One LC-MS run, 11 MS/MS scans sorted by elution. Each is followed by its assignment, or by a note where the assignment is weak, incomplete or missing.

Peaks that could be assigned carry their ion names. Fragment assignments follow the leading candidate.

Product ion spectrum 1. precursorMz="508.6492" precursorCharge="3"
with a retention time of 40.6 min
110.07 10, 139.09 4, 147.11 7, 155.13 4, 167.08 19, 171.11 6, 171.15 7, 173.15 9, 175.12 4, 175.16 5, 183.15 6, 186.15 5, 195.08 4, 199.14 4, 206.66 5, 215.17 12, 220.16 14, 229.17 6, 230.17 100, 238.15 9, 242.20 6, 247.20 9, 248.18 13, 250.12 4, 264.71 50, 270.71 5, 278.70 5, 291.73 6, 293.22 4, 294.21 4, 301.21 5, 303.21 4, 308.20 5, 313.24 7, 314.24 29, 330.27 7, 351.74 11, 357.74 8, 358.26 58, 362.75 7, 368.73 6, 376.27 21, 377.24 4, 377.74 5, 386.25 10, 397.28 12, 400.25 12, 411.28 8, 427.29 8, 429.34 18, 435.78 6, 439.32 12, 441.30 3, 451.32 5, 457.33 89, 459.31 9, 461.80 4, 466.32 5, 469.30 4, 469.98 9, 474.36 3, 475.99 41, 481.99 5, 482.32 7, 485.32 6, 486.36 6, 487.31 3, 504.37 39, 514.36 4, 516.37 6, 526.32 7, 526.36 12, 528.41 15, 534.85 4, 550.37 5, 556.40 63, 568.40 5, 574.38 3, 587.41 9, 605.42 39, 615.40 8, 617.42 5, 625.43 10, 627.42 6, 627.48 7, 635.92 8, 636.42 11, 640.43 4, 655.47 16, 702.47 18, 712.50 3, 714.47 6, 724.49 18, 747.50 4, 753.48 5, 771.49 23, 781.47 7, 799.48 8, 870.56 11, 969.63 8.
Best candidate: no peptide assigned
Neutral mass: 1522.926 Da

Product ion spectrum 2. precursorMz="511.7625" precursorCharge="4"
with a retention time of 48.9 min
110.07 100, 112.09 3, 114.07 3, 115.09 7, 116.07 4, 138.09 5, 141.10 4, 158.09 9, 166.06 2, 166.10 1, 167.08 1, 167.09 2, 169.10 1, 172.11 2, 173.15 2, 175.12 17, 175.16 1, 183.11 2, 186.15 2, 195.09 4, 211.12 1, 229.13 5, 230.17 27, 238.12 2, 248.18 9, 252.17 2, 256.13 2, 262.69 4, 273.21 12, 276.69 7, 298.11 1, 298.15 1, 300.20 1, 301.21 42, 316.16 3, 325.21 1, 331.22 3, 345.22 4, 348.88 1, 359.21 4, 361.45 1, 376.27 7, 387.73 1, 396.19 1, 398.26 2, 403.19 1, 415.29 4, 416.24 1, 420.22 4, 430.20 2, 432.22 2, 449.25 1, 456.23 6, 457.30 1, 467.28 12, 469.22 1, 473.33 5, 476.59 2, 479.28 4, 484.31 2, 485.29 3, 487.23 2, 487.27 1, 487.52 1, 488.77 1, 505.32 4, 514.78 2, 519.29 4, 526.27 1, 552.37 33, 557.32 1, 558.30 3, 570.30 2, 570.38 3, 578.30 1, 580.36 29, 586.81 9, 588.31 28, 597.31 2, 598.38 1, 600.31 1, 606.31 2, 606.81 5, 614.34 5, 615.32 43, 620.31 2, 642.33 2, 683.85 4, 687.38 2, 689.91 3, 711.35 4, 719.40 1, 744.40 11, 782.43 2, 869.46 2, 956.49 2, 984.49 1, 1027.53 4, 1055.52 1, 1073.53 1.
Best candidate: no confident match
Neutral mass: 2043.021 Da

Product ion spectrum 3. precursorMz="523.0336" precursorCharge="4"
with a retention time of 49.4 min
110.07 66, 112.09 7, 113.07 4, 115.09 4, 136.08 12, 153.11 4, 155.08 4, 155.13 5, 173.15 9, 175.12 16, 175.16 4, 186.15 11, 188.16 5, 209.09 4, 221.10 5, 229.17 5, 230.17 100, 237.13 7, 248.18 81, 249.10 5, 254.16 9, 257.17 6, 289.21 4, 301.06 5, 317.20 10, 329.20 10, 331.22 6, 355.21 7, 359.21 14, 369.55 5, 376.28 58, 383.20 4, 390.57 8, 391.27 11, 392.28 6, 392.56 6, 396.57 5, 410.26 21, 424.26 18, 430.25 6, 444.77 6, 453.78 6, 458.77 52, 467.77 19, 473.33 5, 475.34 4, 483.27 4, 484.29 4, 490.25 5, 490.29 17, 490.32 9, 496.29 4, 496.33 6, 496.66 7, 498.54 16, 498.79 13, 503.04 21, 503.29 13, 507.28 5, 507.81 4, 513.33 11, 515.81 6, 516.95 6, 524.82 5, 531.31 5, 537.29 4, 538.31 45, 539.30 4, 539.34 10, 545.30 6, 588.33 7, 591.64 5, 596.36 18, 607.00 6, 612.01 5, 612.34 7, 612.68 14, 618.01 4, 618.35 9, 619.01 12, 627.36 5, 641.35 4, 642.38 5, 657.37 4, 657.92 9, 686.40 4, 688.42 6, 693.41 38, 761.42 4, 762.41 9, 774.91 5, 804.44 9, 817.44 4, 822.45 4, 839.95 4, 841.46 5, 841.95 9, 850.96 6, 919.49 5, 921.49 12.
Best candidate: no peptide assigned
Neutral mass: 2088.105 Da

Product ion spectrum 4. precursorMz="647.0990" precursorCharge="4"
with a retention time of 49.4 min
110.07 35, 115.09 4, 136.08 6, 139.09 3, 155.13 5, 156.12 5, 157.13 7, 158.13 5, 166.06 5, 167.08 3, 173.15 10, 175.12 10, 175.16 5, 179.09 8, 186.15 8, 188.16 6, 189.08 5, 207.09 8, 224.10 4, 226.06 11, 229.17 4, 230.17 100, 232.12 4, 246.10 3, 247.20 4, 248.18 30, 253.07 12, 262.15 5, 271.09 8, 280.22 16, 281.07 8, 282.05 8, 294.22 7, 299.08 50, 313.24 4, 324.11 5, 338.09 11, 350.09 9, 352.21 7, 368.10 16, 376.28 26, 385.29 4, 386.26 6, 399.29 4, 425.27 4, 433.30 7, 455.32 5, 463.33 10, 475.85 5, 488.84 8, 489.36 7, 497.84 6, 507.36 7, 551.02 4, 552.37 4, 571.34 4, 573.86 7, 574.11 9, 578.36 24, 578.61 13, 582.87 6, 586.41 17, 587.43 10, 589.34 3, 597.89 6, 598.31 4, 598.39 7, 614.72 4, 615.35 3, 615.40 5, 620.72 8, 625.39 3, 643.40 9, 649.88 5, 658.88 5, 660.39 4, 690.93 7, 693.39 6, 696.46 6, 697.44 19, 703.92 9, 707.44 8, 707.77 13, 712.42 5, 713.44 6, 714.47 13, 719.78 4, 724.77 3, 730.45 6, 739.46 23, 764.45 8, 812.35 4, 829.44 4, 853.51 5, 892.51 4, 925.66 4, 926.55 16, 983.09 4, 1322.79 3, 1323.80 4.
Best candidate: no confident match
Neutral mass: 2584.367 Da

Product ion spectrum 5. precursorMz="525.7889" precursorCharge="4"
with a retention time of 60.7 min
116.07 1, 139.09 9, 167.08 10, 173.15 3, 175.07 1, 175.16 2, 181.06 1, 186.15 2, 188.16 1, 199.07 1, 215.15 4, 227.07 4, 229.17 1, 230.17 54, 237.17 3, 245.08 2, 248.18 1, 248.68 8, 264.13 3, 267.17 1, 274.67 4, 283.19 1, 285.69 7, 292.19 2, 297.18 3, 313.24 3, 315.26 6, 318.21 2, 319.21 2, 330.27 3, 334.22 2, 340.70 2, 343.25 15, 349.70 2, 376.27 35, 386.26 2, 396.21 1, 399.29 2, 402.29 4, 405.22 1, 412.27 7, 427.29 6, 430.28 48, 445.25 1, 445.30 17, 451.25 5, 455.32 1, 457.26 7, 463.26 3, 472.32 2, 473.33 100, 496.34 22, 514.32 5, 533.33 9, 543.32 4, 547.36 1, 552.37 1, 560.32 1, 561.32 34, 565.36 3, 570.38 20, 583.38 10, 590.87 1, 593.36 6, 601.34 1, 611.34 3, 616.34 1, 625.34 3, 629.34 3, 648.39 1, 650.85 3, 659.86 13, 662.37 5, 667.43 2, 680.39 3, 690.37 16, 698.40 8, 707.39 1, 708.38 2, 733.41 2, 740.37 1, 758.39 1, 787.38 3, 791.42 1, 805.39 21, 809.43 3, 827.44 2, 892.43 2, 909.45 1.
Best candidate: unassigned
Neutral mass: 2099.126 Da

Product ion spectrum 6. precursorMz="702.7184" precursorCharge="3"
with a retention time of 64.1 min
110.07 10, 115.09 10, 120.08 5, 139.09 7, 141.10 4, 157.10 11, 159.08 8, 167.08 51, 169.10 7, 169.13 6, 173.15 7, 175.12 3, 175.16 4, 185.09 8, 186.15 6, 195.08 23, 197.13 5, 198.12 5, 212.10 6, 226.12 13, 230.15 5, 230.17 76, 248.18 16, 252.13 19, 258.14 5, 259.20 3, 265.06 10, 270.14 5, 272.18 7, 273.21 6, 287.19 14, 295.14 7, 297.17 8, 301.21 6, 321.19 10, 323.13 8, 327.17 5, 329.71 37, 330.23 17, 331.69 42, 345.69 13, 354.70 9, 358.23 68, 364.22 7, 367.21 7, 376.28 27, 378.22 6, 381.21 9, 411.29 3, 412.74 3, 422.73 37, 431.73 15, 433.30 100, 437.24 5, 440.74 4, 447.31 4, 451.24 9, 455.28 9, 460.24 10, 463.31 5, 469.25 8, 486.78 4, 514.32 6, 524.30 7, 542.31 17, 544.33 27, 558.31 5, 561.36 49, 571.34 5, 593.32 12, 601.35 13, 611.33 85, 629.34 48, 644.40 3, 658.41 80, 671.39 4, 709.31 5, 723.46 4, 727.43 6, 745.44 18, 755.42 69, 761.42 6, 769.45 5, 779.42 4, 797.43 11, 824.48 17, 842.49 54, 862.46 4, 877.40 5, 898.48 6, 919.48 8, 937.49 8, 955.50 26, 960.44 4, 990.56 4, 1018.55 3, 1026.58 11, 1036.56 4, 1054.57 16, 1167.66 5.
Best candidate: unassigned
Neutral mass: 2105.133 Da

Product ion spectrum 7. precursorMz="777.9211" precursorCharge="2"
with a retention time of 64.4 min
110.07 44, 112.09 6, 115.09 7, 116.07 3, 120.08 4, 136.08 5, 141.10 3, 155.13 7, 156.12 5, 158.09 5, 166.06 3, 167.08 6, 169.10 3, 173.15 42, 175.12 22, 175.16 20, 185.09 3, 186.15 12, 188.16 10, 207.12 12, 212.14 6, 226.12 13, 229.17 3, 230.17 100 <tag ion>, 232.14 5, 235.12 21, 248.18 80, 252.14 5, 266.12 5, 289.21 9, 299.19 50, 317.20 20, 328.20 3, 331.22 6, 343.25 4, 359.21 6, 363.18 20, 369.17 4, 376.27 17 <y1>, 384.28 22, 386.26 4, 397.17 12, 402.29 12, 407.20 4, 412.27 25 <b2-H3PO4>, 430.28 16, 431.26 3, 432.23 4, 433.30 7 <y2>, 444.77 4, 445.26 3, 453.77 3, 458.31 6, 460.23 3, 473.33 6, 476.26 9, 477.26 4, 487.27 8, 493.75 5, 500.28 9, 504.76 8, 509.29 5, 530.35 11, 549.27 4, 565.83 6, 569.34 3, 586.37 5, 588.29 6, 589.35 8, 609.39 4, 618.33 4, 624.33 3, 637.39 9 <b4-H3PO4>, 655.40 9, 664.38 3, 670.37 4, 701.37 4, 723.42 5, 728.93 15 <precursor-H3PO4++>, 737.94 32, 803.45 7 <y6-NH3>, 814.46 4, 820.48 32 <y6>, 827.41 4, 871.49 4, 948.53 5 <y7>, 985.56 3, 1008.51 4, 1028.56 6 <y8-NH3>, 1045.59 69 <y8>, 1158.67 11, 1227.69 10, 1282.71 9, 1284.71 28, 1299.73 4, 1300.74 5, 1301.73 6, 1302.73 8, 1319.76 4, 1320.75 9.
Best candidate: [TMT6plex]-VT[Phospho]PQSVNSGK[TMT6plex] [50%]
Neutral mass: 1553.828 Da

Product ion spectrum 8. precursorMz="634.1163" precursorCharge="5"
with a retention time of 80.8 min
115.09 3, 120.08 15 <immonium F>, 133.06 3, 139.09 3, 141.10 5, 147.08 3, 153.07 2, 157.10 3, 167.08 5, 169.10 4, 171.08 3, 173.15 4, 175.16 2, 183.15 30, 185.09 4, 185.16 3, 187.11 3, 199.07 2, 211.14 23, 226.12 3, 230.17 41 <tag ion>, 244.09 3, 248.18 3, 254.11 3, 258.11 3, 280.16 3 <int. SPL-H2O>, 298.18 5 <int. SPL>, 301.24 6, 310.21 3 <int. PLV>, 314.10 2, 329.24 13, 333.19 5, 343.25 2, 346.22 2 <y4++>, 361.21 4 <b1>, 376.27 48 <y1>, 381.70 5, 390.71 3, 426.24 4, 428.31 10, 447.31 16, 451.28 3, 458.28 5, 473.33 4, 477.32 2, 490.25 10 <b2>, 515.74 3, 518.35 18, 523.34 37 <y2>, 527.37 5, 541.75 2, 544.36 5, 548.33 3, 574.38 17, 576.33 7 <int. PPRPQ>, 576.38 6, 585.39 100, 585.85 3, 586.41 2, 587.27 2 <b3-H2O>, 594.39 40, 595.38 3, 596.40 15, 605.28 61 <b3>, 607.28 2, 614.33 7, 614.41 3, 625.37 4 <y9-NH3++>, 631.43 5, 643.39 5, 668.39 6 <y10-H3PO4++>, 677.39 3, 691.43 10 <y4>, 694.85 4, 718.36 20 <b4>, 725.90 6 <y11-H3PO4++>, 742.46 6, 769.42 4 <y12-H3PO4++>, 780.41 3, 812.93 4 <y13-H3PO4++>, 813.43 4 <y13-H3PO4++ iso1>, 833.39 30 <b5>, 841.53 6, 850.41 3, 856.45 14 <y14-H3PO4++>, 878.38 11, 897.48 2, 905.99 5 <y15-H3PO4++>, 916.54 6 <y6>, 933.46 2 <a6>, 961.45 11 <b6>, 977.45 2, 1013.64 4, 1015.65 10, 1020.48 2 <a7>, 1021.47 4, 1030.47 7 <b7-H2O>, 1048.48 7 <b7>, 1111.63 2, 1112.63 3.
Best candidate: [TMT6plex]-MEDLDQSPLVSSSDS[Phospho]PPRPQPAFK[TMT6plex] [95%]
Formula: C129[13C]8H219N32[15N]2O47PS
Theoretical neutral mass: 3165.5459 Da
Cleavages seen: 11 of 23
Neutral mass: 3165.545 Da

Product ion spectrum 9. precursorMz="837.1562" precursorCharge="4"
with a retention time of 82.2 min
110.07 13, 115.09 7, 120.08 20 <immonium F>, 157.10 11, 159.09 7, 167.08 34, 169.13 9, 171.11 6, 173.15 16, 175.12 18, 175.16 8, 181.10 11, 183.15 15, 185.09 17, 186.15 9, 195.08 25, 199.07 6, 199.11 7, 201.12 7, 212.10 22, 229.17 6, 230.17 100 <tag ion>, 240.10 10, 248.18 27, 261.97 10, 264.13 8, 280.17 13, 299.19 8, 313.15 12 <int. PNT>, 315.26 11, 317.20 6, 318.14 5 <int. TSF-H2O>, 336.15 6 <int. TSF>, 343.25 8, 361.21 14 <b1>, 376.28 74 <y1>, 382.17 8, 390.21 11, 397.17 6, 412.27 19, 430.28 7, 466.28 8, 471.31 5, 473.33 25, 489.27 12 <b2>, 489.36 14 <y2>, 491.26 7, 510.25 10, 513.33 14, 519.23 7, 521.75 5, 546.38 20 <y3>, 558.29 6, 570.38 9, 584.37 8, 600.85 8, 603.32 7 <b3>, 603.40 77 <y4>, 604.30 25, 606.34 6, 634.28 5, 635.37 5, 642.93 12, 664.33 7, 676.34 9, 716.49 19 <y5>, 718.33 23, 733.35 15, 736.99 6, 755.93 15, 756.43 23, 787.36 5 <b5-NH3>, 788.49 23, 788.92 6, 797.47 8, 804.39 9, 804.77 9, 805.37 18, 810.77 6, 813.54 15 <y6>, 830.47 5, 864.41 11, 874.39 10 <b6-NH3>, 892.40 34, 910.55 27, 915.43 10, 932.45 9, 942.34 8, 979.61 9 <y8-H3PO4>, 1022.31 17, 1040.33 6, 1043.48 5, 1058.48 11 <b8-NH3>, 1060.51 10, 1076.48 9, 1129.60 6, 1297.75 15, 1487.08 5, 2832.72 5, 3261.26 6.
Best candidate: [TMT6plex]-MQNNSSPSISPNTSFTSDGSPS[Phospho]PLGGIK[TMT6plex] [30%]; alternatively [TMT6plex]-MQNNSSPSIS[Phospho]PNTSFTSDGSPSPLGGIK[TMT6plex] [25%]; alternatively [TMT6plex]-MQNNSS[Phospho]PSISPNTSFTSDGSPSPLGGIK[TMT6plex] [10%]; alternatively [TMT6plex]-MQNNSSPSISPNTSFTSDGS[Phospho]PSPLGGIK[TMT6plex] [10%]
Positional isomers that this scan does not fully resolve.
Neutral mass: 3344.596 Da

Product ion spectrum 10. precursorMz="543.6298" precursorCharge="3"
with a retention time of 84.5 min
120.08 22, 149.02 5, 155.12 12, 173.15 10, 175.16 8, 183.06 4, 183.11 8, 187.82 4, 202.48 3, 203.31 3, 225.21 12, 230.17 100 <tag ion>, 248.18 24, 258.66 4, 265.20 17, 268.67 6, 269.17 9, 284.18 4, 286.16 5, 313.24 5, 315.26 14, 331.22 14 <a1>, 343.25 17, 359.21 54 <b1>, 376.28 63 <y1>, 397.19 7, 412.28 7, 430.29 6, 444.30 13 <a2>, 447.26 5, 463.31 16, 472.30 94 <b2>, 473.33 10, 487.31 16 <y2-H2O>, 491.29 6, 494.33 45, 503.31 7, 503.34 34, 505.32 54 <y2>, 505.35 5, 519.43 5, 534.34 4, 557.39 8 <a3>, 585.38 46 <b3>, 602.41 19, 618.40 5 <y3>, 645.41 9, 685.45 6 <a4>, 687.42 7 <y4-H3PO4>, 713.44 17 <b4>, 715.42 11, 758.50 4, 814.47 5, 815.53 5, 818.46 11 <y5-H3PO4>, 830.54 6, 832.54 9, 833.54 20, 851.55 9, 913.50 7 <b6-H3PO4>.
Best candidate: [TMT6plex]-ELLQMS[Phospho]LEK[TMT6plex] [99%]
Formula: C63[13C]8H124N13[15N]2O23PS
Theoretical neutral mass: 1627.8662 Da
Cleavages seen: 7 of 8
Neutral mass: 1627.868 Da

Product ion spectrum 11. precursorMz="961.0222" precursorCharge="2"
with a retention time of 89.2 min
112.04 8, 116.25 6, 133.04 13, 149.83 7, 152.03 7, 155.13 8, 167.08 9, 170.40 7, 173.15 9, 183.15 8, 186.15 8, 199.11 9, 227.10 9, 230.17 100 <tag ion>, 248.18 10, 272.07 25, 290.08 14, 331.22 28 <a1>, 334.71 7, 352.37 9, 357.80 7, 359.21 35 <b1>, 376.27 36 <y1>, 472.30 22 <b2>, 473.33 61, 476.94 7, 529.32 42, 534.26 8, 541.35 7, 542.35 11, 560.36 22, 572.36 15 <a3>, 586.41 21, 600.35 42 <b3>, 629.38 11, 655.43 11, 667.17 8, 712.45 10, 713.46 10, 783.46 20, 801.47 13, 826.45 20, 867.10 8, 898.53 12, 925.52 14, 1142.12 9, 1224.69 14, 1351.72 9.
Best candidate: [TMT6plex]-EIQRIM[Oxidation]HNYDK[TMT6plex] [30%]
Neutral mass: 1920.030 Da

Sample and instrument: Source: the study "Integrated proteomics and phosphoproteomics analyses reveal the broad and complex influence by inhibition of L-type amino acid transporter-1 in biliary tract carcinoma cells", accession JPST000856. The sample was prepared from Homo sapiens. Recorded for this sample: strain: HuCCT1; material: biliary tract cancer cells; extract: IMAC phosphopeptide enrichment. Digest: trypsin. MS/MS acquired on Q Exactive.